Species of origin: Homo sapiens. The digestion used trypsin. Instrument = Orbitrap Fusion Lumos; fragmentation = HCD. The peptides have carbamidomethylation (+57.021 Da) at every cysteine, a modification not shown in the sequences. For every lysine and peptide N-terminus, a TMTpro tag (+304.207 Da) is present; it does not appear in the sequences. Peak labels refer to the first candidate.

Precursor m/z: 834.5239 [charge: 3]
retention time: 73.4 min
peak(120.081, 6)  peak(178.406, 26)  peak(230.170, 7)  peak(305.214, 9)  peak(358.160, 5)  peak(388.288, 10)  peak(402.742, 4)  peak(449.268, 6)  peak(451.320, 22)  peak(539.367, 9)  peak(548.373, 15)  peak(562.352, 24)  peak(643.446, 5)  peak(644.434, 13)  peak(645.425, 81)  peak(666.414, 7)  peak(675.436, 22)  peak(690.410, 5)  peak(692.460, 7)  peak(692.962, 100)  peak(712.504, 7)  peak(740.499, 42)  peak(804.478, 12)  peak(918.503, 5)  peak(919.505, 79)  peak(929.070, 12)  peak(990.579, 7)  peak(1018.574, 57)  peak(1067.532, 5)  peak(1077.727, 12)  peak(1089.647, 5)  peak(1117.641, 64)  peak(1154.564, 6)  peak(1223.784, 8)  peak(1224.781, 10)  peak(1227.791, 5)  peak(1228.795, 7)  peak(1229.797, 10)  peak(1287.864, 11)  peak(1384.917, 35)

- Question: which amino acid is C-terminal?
  That is lysine (K).

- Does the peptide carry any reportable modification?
  No, none to report.

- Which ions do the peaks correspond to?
  * 451.320 = y1 +K
* 548.373 = y2 +P
* 645.425 = y3 +P
* 1077.727 = y4 +K
* 539.367 = y4++
* 1287.864 = y6 +PI
* 644.434 = y6++
* 1384.917 = y7 +P
* 692.962 = y7++
* 449.268 = b2 +GS
* 562.352 = b3 +L
* 675.436 = b4 +L
* 804.478 = b5 +E
* 919.505 = b6 +D
* 1018.574 = b7 +V
* 1117.641 = b8 +V
* 929.070 = b12++
* 990.579 = a7
* 1089.647 = a8
* 358.160 = internal-LED
* 643.446 = internal-PIK
* 740.499 = internal-PPIK
* 305.214 = whole tag

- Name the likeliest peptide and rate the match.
  GSLLEDVVPPIKPPK 0.99